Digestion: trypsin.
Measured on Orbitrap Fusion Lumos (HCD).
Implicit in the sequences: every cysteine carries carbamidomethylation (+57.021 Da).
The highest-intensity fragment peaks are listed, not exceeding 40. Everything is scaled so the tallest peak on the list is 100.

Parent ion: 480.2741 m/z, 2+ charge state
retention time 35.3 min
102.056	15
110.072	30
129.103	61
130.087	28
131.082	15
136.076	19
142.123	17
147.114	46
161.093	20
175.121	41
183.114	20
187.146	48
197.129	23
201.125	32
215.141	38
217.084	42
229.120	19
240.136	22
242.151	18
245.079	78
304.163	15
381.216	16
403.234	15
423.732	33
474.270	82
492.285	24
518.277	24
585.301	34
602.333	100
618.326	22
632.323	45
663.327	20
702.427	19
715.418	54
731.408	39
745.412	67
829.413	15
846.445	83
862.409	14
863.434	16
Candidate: LTLNHSFK (prob. 99%)
Chemical formula: C44H70N12O12 | Error: +10.4 ppm | Intensity explained: 41% | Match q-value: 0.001 | Order taken from the database: S6-F7
Marked peaks:
| m/z | ion |
|---|---|
| 846.445 | y7 |
| 745.412 | y6 |
| 129.103 | y1-H2O |
| 187.146 | a2 |
| 147.114 | y1 |
| 632.323 | y5 |
| 215.141 | b2 |
| 423.732 | y7(2+) |
| 110.072 | imm. H |
| 130.087 | y1-NH3 |
| 518.277 | y4 |
| 197.129 | b2-H2O |
| 381.216 | y3 |
| 829.413 | y7-NH3 |